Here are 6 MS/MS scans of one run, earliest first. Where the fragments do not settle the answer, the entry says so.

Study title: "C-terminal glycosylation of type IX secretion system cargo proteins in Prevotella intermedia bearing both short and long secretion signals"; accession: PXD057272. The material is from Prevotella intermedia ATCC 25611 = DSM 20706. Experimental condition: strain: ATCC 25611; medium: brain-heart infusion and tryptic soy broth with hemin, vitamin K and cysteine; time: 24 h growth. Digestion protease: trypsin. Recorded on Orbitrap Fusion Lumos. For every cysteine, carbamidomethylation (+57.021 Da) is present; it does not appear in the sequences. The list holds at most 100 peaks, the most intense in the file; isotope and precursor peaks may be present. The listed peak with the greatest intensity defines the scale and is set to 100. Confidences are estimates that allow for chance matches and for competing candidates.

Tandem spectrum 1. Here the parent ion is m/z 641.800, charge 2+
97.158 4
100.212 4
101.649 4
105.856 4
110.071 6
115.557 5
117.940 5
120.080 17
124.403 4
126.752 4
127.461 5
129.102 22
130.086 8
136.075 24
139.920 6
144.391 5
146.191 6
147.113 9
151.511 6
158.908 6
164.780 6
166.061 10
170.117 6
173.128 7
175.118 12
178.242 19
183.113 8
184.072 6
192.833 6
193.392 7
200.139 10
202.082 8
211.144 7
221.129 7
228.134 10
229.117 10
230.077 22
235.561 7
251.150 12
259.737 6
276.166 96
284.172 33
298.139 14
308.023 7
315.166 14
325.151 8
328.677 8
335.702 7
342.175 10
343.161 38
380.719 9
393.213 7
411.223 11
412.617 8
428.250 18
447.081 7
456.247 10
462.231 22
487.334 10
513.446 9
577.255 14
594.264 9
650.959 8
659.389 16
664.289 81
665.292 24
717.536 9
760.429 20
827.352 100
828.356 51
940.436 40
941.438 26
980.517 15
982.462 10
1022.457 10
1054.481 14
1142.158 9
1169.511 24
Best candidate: LN(deam)NLYSDADTR, probability 0.98
Bonds covered: 9 of 10
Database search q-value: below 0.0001
Observed mass: 1281.585 Da
Assigned peaks: [(136.075, "imm Y"), (175.118, "y1"), (200.139, "int NL-CO"), (202.082, "int N(deam)N-CO"), (228.134, "int NL"), (229.117, "b2"), (230.077, "int N(deam)N"), (276.166, "y2"), (315.166, "a3"), (325.151, "b3-H2O"), (343.161, "b3"), (428.250, "a4"), (456.247, "b4"), (462.231, "y4"), (577.255, "y5"), (664.289, "y6"), (665.292, "y6 isotope"), (827.352, "y7"), (828.356, "y7 isotope"), (940.436, "y8"), (941.438, "y8 isotope"), (1054.481, "y9"), (1169.511, "y10")]

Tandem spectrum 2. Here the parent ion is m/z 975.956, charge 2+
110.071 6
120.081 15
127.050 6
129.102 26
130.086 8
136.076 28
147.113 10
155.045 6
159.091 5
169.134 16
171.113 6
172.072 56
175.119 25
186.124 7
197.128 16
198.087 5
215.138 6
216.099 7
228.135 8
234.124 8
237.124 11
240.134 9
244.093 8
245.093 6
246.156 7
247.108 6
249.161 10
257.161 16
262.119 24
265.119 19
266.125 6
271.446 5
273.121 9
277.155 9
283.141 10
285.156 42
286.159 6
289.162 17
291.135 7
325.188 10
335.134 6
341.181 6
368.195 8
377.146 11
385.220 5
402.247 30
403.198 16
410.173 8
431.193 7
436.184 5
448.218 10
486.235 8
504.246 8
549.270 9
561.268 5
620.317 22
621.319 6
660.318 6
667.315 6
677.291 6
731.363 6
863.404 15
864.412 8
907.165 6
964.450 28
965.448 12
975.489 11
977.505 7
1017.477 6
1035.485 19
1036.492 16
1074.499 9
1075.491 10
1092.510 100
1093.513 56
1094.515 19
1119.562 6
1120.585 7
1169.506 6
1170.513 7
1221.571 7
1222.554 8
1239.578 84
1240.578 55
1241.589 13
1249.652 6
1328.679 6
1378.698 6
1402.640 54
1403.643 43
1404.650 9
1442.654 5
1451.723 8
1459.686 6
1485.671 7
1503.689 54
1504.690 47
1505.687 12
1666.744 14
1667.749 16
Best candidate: GNLYTYFGATNEW(diox)INR, probability 0.90
Bonds covered: 13 of 15
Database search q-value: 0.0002
Observed mass: 1949.897 Da
Assigned peaks: [(120.081, "imm F"), (136.076, "imm Y"), (155.045, "b2-NH3"), (159.091, "imm W"), (172.072, "b2"), (175.119, "y1"), (198.087, "int TN-H2O"), (216.099, "int TN"), (228.135, "int NL"), (237.124, "int YT-CO"), (244.093, "int NE"), (247.108, "int YT-H2O"), (249.161, "int LY-CO"), (257.161, "a3"), (265.119, "int YT"), (266.125, "int YT isotope"), (277.155, "int LY"), (285.156, "b3"), (286.159, "b3 isotope"), (289.162, "y2"), (385.220, "y3-NH3"), (402.247, "y3"), (431.193, "b4-NH3"), (448.218, "b4"), (549.270, "b5"), (620.317, "y4"), (621.319, "y4 isotope"), (863.404, "y6"), (864.412, "y6 isotope"), (964.450, "y7"), (965.448, "y7 isotope"), (1017.477, "y8-H2O"), (1035.485, "y8"), (1036.492, "y8 isotope"), (1074.499, "y9-H2O"), (1075.491, "y9-NH3"), (1092.510, "y9"), (1093.513, "y9 isotope"), (1094.515, "y9 2nd isotope"), (1221.571, "y10-H2O"), (1222.554, "y10-NH3"), (1239.578, "y10"), (1240.578, "y10 isotope"), (1241.589, "y10 2nd isotope"), (1402.640, "y11"), (1403.643, "y11 isotope"), (1404.650, "y11 2nd isotope"), (1485.671, "y12-H2O"), (1503.689, "y12"), (1504.690, "y12 isotope"), (1505.687, "y12 2nd isotope"), (1666.744, "y13"), (1667.749, "y13 isotope")]

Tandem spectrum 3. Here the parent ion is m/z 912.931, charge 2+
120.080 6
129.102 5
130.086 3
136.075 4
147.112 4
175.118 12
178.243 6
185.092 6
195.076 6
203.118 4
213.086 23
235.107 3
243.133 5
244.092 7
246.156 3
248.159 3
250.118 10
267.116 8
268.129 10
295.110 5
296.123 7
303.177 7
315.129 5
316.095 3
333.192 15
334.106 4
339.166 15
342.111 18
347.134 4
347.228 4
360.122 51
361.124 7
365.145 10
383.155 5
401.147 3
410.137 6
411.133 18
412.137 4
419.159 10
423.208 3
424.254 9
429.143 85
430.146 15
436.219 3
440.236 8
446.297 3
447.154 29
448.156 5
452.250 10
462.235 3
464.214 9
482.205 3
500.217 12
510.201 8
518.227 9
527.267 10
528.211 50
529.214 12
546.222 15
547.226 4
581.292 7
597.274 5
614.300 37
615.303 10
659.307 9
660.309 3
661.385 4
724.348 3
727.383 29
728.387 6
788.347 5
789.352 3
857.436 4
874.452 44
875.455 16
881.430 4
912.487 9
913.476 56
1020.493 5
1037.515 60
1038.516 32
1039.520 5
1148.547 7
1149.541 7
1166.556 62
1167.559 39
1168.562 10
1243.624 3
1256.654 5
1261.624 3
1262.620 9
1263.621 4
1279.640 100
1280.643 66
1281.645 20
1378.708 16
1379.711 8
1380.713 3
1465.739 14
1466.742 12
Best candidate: (+26)-EGM(ox)SVLEYFISSHGAR, probability 0.90
Bonds covered: 14 of 15
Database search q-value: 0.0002
Observed mass: 1823.847 Da
Assigned peaks: [(120.080, "imm F"), (136.075, "imm Y"), (175.118, "y1"), (185.092, "a2"), (195.076, "b2-H2O"), (213.086, "b2"), (243.133, "int LE"), (246.156, "y2"), (296.123, "b3-CH4SO"), (303.177, "y3"), (342.111, "b3-H2O"), (360.122, "b3"), (361.124, "b3 isotope"), (383.155, "b4-CH4SO"), (419.159, "a4"), (423.208, "y4-NH3"), (429.143, "b4-H2O"), (430.146, "b4-H2O isotope"), (440.236, "y4"), (447.154, "b4"), (448.156, "b4 isotope"), (518.227, "a5"), (527.267, "y5"), (528.211, "b5-H2O"), (529.214, "b5-H2O isotope"), (546.222, "b5"), (547.226, "b5 isotope"), (597.274, "y6-NH3"), (614.300, "y6"), (615.303, "y6 isotope"), (659.307, "b6"), (660.309, "b6 isotope"), (724.348, "b7-CH4SO"), (727.383, "y7"), (728.387, "y7 isotope"), (788.347, "b7"), (789.352, "b7 isotope"), (874.452, "y8"), (875.455, "y8 isotope"), (1020.493, "y9-NH3"), (1037.515, "y9"), (1038.516, "y9 isotope"), (1039.520, "y9 2nd isotope"), (1148.547, "y10-H2O"), (1149.541, "y10-H2O isotope"), (1166.556, "y10"), (1167.559, "y10 isotope"), (1168.562, "y10 2nd isotope"), (1261.624, "y11-H2O"), (1262.620, "y11-NH3"), (1263.621, "y11-NH3 isotope"), (1279.640, "y11"), (1280.643, "y11 isotope"), (1281.645, "y11 2nd isotope"), (1378.708, "y12"), (1379.711, "y12 isotope"), (1380.713, "y12 2nd isotope"), (1465.739, "y13"), (1466.742, "y13 isotope")]

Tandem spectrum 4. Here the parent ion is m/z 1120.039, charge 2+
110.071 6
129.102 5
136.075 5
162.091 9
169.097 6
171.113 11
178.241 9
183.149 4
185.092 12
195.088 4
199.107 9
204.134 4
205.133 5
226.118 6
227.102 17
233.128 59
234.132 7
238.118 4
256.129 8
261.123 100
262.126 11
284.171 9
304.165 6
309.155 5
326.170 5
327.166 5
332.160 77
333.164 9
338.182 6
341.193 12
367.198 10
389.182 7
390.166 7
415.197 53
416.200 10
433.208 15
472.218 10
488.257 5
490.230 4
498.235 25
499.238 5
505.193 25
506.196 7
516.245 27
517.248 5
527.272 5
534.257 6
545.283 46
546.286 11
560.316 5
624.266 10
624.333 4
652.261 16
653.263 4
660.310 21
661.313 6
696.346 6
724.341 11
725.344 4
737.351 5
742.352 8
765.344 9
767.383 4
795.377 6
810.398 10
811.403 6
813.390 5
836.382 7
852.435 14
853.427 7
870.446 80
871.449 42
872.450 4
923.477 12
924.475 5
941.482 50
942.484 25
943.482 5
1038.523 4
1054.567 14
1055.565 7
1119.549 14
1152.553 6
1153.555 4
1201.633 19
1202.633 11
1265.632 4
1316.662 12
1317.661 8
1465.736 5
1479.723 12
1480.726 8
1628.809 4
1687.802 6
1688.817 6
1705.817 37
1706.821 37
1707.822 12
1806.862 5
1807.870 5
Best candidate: (+26)-YAATTPEYDFIAPIDGFGHK, probability 0.90
Bonds covered: 15 of 19
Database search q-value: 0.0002
Observed mass: 2238.063 Da
Assigned peaks: [(110.071, "imm H"), (129.102, "y1-H2O"), (136.075, "imm Y"), (162.091, "a1"), (169.097, "int AP"), (171.113, "int TP-CO"), (195.088, "int GH"), (199.107, "int TP"), (227.102, "int PE"), (233.128, "a2"), (234.132, "a2 isotope"), (261.123, "b2"), (262.126, "b2 isotope"), (284.171, "y2"), (304.165, "a3"), (326.170, "int PID"), (332.160, "b3"), (333.164, "b3 isotope"), (341.193, "y3"), (390.166, "int PEY"), (415.197, "b4-H2O"), (416.200, "b4-H2O isotope"), (433.208, "b4"), (488.257, "y4"), (505.193, "int PEYD"), (506.196, "int PEYD isotope"), (516.245, "b5-H2O"), (517.248, "b5-H2O isotope"), (534.257, "b5"), (545.283, "y5"), (546.286, "y5 isotope"), (652.261, "int PEYDF"), (653.263, "int PEYDF isotope"), (660.310, "y6"), (661.313, "y6 isotope"), (765.344, "int PEYDFI"), (852.435, "y8-H2O"), (870.446, "y8"), (871.449, "y8 isotope"), (872.450, "y8 2nd isotope"), (923.477, "y9-H2O"), (924.475, "y9-H2O isotope"), (941.482, "y9"), (942.484, "y9 isotope"), (943.482, "y9 2nd isotope"), (1054.567, "y10"), (1055.565, "y10 isotope"), (1201.633, "y11"), (1202.633, "y11 isotope"), (1316.662, "y12"), (1317.661, "y12 isotope"), (1479.723, "y13"), (1480.726, "y13 isotope"), (1687.802, "y15-H2O"), (1688.817, "y15-H2O isotope"), (1705.817, "y15"), (1706.821, "y15 isotope"), (1707.822, "y15 2nd isotope"), (1806.862, "y16"), (1807.870, "y16 isotope")]

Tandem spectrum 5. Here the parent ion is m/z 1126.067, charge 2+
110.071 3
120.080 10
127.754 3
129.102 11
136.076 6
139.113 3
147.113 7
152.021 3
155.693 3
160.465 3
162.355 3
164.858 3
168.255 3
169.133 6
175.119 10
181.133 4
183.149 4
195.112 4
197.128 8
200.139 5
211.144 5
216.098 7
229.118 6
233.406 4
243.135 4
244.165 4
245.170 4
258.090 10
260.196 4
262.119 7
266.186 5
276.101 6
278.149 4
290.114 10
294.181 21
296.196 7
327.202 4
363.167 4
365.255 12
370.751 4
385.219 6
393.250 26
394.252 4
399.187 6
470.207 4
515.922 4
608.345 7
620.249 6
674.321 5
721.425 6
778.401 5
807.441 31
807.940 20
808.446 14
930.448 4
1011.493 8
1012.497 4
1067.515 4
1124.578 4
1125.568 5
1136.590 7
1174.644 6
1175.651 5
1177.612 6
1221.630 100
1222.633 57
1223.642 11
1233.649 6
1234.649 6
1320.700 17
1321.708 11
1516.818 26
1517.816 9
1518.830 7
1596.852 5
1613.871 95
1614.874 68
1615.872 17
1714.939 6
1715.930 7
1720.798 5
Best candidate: GSMFNTPPVVPIYTAME(me)NLR, probability 0.35
Observed mass: 2250.119 Da
Assigned peaks: [(120.080, "imm F"), (136.076, "imm Y"), (169.133, "int PV-CO"), (175.119, "y1"), (183.149, "int PI-CO"), (195.112, "int PP"), (197.128, "int PV"), (211.144, "int PI"), (216.098, "int NT"), (258.090, "b3-H2O"), (262.119, "int FN"), (276.101, "b3"), (294.181, "int PPV"), (296.196, "int PVV"), (363.167, "int FNT"), (385.219, "y3-NH3"), (393.250, "int PPVV"), (394.252, "int PPVV isotope"), (620.249, "b6-H2O"), (807.441, "y14 2+"), (807.940, "y14 2+ isotope"), (808.446, "y14 2+ 2nd isotope"), (1011.493, "y8"), (1012.497, "y8 isotope"), (1221.630, "y10"), (1222.633, "y10 isotope"), (1223.642, "y10 2nd isotope"), (1320.700, "y11"), (1321.708, "y11 isotope"), (1516.818, "y13"), (1517.816, "y13 isotope"), (1518.830, "y13 2nd isotope"), (1596.852, "y14-NH3"), (1613.871, "y14"), (1614.874, "y14 isotope"), (1615.872, "y14 2nd isotope")]

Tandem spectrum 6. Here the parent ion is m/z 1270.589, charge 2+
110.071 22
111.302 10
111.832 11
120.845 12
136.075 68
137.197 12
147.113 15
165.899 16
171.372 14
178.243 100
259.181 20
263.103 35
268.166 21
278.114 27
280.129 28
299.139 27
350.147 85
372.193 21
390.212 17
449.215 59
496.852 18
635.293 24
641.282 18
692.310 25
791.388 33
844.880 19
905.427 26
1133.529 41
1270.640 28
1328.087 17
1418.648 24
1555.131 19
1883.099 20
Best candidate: (+26)-DAHVWGVNLDGNNVNFGVYYNF, probability 0.40
Observed mass: 2539.163 Da
Assigned peaks: [(110.071, "imm H"), (136.075, "imm Y"), (263.103, "y2-NH3"), (278.114, "int YN"), (280.129, "y2"), (350.147, "b3"), (449.215, "b4"), (635.293, "b5"), (692.310, "b6"), (791.388, "b7"), (905.427, "b8"), (1133.529, "b10"), (1418.648, "b13")]